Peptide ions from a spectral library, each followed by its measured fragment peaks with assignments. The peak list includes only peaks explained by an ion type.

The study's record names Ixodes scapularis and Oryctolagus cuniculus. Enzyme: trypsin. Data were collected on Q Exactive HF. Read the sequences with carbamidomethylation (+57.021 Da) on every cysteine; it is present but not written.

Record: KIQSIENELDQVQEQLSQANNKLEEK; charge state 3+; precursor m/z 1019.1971
242.188  0.11 b2
244.095  0.16 EN internal
258.110  0.13 QE internal
258.146  0.27 y2-H2O
276.157  0.29 y2
329.183  0.12 IQS internal
352.236  0.15 b3-H2O
357.179  0.18 IEN internal
370.247  0.21 b3
386.170  0.13 QEQ internal
387.191  0.31 y3-H2O
405.201  0.19 y3
518.286  0.34 y4
552.355  0.12 b5-H2O
570.365  0.37 b5
580.803  0.14 y10²⁺
646.385  0.13 y5
699.413  0.26 b6
760.425  0.18 y6
813.446  0.12 b7
874.471  0.39 y7
934.979  0.12 y16-NH3²⁺
942.492  0.30 b8
945.507  0.50 y8
1013.526  0.26 precursor-NH3³⁺
1055.581  0.33 b9
1057.546  0.24 y18²⁺
1073.571  0.21 y9
1143.574  0.16 y10-NH3
1153.588  0.11 b10-NH3
1160.600  1.00 y10
1170.608  0.44 b10
1179.097  0.14 y20²⁺
1179.594  0.22 y20²⁺ isotope
1235.104  0.11 y21-NH3²⁺
1243.618  0.22 y21²⁺
1273.680  0.48 y11
1298.668  0.30 b11
1343.673  0.16 y23²⁺
1384.712  0.23 y12-NH3
1390.708  0.11 b24²⁺
1397.738  0.44 b12
1399.192  0.15 y24-NH3²⁺
1401.747  0.22 y12
1525.785  0.13 b13
1530.782  0.24 y13
1641.827  0.24 y14-NH3
1658.858  0.17 y14
Est. probability: 0.99

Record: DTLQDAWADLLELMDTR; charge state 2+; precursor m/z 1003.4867
159.092  0.17 imm. W
175.121  0.18 y1
217.084  0.10 b2
276.169  1.00 y2
312.159  0.25 b3-H2O
391.195  0.18 y3
555.252  0.17 b5-H2O
635.331  0.25 y5
764.362  0.26 y6
830.379  0.18 b7
1105.562  0.29 y9
1176.591  0.89 y10
1362.675  0.56 y11
1433.737  0.21 y12
1548.775  0.27 y13
Est. probability: 0.99

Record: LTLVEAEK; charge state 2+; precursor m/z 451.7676
72.082  0.25 imm. V
84.045  0.04 imm. E-H2O
84.082  0.17 imm. K-NH3
86.097  1.00 imm. L/I
102.056  0.05 imm. E
129.103  0.20 y1-H2O
130.087  0.12 y1-NH3
147.114  0.11 y1
187.145  0.32 a2
197.130  0.09 b2-H2O
215.141  0.18 b2
258.147  0.05 y2-H2O
276.158  0.04 y2
476.240  0.05 y4
575.307  0.06 y5
688.390  0.07 y6
Est. probability: 0.99